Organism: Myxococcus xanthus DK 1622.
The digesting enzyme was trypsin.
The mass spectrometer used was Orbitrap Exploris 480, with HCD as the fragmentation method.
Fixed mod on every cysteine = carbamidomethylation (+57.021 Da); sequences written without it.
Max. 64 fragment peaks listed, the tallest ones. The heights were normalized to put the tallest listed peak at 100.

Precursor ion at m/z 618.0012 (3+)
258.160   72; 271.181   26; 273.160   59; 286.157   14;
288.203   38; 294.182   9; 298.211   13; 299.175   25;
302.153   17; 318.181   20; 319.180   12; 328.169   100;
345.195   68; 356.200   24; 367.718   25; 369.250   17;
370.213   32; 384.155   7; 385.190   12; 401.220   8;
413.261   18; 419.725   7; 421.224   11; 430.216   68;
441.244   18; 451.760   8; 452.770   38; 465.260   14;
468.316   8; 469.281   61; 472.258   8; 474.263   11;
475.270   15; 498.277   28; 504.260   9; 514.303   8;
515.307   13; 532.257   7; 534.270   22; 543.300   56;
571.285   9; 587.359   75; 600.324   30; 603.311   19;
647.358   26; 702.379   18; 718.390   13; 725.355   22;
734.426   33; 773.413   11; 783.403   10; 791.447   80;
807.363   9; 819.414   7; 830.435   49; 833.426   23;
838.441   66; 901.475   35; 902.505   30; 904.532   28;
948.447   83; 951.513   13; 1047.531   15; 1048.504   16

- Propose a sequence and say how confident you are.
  {"ALRDDPGLIAGAVEEAVR": 0.99}

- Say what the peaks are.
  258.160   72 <unknown>; 271.181   26 <unknown>; 273.160   59 <unknown>; 286.157   14 <unknown>;
288.203   38 <unknown>; 294.182   9 <unknown>; 298.211   13 <unknown>; 299.175   25 <unknown>;
302.153   17 <y5^2>; 318.181   20 <unknown>; 319.180   12 <unknown>; 328.169   100 <unknown>;
345.195   68 <unknown>; 356.200   24 <unknown>; 367.718   25 <unknown>; 369.250   17 <unknown>;
370.213   32 <unknown>; 384.155   7 <unknown>; 385.190   12 <unknown>; 401.220   8 <unknown>;
413.261   18 <unknown>; 419.725   7 <b8^2>; 421.224   11 <unknown>; 430.216   68 <unknown>;
441.244   18 <unknown>; 451.760   8 <unknown>; 452.770   38 <unknown>; 465.260   14 <unknown>;
468.316   8 <unknown>; 469.281   61 <unknown>; 472.258   8 <unknown>; 474.263   11 <y4>;
475.270   15 <unknown>; 498.277   28 <unknown>; 504.260   9 <unknown>; 514.303   8 <unknown>;
515.307   13 <unknown>; 532.257   7 <unknown>; 534.270   22 <unknown>; 543.300   56 <unknown>;
571.285   9 <b5>; 587.359   75 <unknown>; 600.324   30 <unknown>; 603.311   19 <y5>;
647.358   26 <unknown>; 702.379   18 <y6>; 718.390   13 <unknown>; 725.355   22 <b7>;
734.426   33 <unknown>; 773.413   11 <y7>; 783.403   10 <unknown>; 791.447   80 <unknown>;
807.363   9 <unknown>; 819.414   7 <unknown>; 830.435   49 <y8>; 833.426   23 <unknown>;
838.441   66 <b8>; 901.475   35 <y9>; 902.505   30 <unknown>; 904.532   28 <unknown>;
948.447   83 <unknown>; 951.513   13 <b9>; 1047.531   15 <unknown>; 1048.504   16 <unknown>

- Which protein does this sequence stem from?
  Cytochrome P450 family protein (MXAN_4919, Q1D2P8), residues 277 to 294.

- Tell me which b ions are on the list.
  b5, b7, b8 and b9.

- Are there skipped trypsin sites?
  Number missed: 1, directly after R3.